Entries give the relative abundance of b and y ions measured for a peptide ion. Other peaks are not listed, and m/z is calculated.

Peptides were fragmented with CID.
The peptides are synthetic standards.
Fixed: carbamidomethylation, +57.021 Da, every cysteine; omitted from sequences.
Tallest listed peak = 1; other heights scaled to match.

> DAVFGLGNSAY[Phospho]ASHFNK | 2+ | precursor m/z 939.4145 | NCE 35
796.85  1.000 y14++, 1275.52  0.860 y11+, 1104.45  0.380 y9+,
881.90  0.330 y16++, 723.31  0.310 y13++, 1445.62  0.310 y13+,
703.35  0.260 y6+, 846.38  0.240 y15++, 1017.42  0.240 y8+,
1218.49  0.220 y10+, 632.32  0.190 y5+, 603.31  0.150 b6+,
1388.60  0.130 y12+, 545.28  0.100 y4+, 1175.48  0.100 b11+,
1592.69  0.100 y14+, 490.23  0.090 b5+, 946.38  0.090 y7+,
1470.60  0.090 b14+, 1617.67  0.080 b15+, 408.22  0.070 y3+,
433.21  0.060 b4+, 638.26  0.060 y11++, 694.80  0.060 y12++,
774.38  0.060 b8+, 861.41  0.060 b9+, 660.34  0.050 b7+,
866.36  0.050 b16++, 1246.51  0.050 b12+, 1333.55  0.050 b13+,
286.14  0.040 b3+, 1731.72  0.030 b16+, 509.21  0.020 y8++,
609.75  0.020 y10++, 552.73  0.010 y9++, 735.81  0.010 b14++,
932.45  0.010 b10+

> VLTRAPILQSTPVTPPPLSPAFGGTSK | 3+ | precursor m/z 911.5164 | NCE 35
628.34  1.000 y13++, 1255.67  0.490 y13+, 739.44  0.360 b14++,
776.92  0.360 y16++, 1180.70  0.290 b11+, 1477.87  0.260 b14+,
678.86  0.130 y14++, 579.81  0.100 y12++, 1158.62  0.100 y12+,
688.92  0.060 b13++, 787.97  0.060 b15++, 992.63  0.060 b9+,
1356.72  0.060 y14+, 764.39  0.050 y8+, 985.08  0.050 b19++,
1376.83  0.050 b13+, 1552.84  0.050 y16+, 531.28  0.040 y11++,
590.86  0.040 b11++, 864.57  0.040 b8+, 1061.56  0.040 y11+,
851.43  0.030 y9+, 941.56  0.030 b18++, 1142.66  0.030 b22++,
298.66  0.020 y6++, 449.24  0.020 y5+, 496.82  0.020 b9++,
596.30  0.020 y6+, 751.48  0.020 b7+, 827.45  0.020 y17++,
836.49  0.020 b16++, 870.96  0.020 y18++, 885.02  0.020 b17++,
991.53  0.020 y20++, 1079.66  0.020 b10+, 540.33  0.010 b10++,
541.35  0.010 b5+, 934.99  0.010 y19++, 1048.08  0.010 y21++,
1069.12  0.010 b21++

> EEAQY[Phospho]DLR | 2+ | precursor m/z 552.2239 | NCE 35
646.26  1.000 y4+, 423.18  0.960 y6++, 387.66  0.740 y5++,
403.23  0.310 y3+, 288.20  0.230 y2+, 458.19  0.230 b4+,
845.36  0.230 y6+, 774.32  0.130 y5+, 816.24  0.100 b6+,
175.12  0.070 y1+, 487.70  0.070 y7++, 929.33  0.070 b7+,
259.09  0.060 b2+, 330.13  0.040 b3+, 974.40  0.030 y7+,
323.63  0.020 y4++, 701.22  0.020 b5+

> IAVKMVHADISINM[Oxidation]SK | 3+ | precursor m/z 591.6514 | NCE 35
483.27  1.000 b9++, 794.91  0.845 y14++, 695.34  0.655 y6+,
745.38  0.512 y13++, 539.81  0.417 b10++, 390.23  0.322 b7++,
923.45  0.298 y8+, 681.33  0.286 y12++, 696.89  0.286 b13++,
583.32  0.262 b11++, 808.42  0.262 y7+, 830.43  0.250 y15++,
994.49  0.214 y9+, 425.75  0.179 b8++, 566.28  0.167 y10++,
608.31  0.167 y5+, 495.22  0.143 y4+, 779.46  0.131 b7+,
185.13  0.107 b2+, 497.75  0.071 y9++, 615.81  0.071 y11++,
642.40  0.071 b6+, 284.20  0.048 b3+, 543.33  0.048 b5+,
639.87  0.048 b12++, 965.52  0.048 b9+, 381.18  0.036 y3+,
412.29  0.036 b4+, 813.92  0.036 b15++, 234.14  0.024 y2+,
404.72  0.024 y7++, 1131.55  0.024 y10+, 304.66  0.012 y5++,
770.40  0.012 b14++, 850.50  0.012 b8+, 1078.61  0.012 b10+

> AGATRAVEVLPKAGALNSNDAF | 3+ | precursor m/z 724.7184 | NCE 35
968.55  1.000 b10+, 1004.03  0.761 b21++, 484.78  0.479 b10++,
810.47  0.338 b17++, 753.44  0.254 b16++, 855.47  0.254 b9+,
428.24  0.197 b9++, 602.80  0.169 y12++, 1204.60  0.169 y12+,
853.98  0.141 b18++, 632.87  0.127 b13++, 911.00  0.127 b19++,
696.90  0.113 b15++, 667.27  0.099 y6+, 661.38  0.085 b14++,
659.34  0.070 y13++, 756.40  0.056 b8+, 979.45  0.056 y10+,
553.23  0.042 y5+, 597.35  0.042 b12++, 780.35  0.042 y7+,
1022.54  0.042 y20++, 237.12  0.028 y2+, 627.36  0.028 b7+,
773.40  0.028 y15++, 851.39  0.028 y8+, 908.41  0.028 y9+,
378.70  0.014 b8++, 554.28  0.014 y11++

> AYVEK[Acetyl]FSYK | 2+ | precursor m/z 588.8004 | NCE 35
942.49  1.000 y7+, 843.42  0.870 y6+, 471.75  0.770 y7++,
235.11  0.380 b2+, 544.28  0.300 y4+, 714.38  0.270 y5+,
397.21  0.260 y3+, 633.32  0.190 b5+, 780.39  0.190 b6+,
334.18  0.170 b3+, 867.42  0.150 b7+, 310.18  0.140 y2+,
463.22  0.120 b4+, 1030.49  0.100 b8+, 553.28  0.060 y8++,
515.75  0.010 b8++

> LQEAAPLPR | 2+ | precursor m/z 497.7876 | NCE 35
753.43  1.000 y7+, 482.31  0.600 y4+, 242.15  0.360 b2+,
624.38  0.280 y6+, 553.35  0.210 y5+, 513.27  0.190 b5+,
371.19  0.150 b3+, 442.23  0.110 b4+, 272.17  0.080 y2+,
441.25  0.070 y8++, 175.12  0.050 y1+, 723.40  0.050 b7+,
385.26  0.040 y3+, 610.32  0.020 b6+, 241.66  0.010 y4++,
312.70  0.010 y6++

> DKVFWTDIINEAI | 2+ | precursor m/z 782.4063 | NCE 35
716.86  1.000 b12++, 1118.59  0.540 b9+, 681.34  0.410 b11++,
676.35  0.350 b5+, 1005.50  0.330 b8+, 1361.67  0.290 b11+,
888.47  0.270 y8+, 1074.55  0.260 y9+, 559.31  0.170 y5+,
672.39  0.170 y6+, 490.27  0.160 b4+, 446.22  0.120 y4+,
1221.61  0.110 y10+, 1232.63  0.110 b10+, 724.89  0.090 y12++,
892.42  0.070 b7+, 332.18  0.050 y3+, 343.20  0.050 b3+,
1320.68  0.040 y11+, 1432.71  0.040 b12+, 244.13  0.030 b2+,
389.20  0.010 b6++, 446.71  0.010 b7++

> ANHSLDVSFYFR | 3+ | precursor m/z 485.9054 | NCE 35
632.32  1.000 y4+, 360.18  0.830 y5++, 719.35  0.740 y5+,
412.70  0.520 b8++, 737.36  0.490 b7+, 316.66  0.460 y4++,
369.18  0.460 b7++, 322.19  0.330 y2+, 638.29  0.270 b6+,
824.39  0.220 b8+, 410.18  0.210 b4+, 175.12  0.200 y1+,
567.28  0.130 y9++, 319.65  0.080 b6++, 467.23  0.080 y7++,
323.15  0.060 b3+, 243.13  0.050 y3++, 523.26  0.040 b5+,
641.30  0.040 b11++, 818.42  0.030 y6+, 971.46  0.030 b9+,
635.81  0.020 y10++, 485.25  0.010 y3+